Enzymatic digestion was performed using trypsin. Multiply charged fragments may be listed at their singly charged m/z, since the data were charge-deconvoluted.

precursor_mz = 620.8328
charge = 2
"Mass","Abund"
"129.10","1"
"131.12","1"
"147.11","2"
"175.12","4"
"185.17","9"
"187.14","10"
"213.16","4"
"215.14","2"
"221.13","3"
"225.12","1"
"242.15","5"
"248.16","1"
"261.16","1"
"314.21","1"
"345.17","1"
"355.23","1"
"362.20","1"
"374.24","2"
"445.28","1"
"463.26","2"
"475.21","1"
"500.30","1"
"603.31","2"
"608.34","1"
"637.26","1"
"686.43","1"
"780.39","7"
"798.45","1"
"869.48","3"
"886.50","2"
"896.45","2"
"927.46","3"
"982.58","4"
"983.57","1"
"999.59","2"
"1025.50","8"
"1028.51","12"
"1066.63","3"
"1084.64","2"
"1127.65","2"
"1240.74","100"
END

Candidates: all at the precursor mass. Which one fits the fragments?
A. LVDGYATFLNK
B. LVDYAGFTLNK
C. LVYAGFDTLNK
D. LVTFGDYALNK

D fits best. Matched b and y fragment ions: 5 for A, 5 for B, 5 for C and 10 for D.

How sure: 0.99
Fragment matches: [(147.11, "y_1"), (261.16, "y_2"), (374.24, "y_3"), (445.28, "y_4"), (608.34, "y_5"), (780.39, "y_7"), (927.46, "y_8"), (1028.51, "y_9"), (213.16, "b_2"), (314.21, "b_3"), (129.10, "y_1-H2O"), (185.17, "a_2")]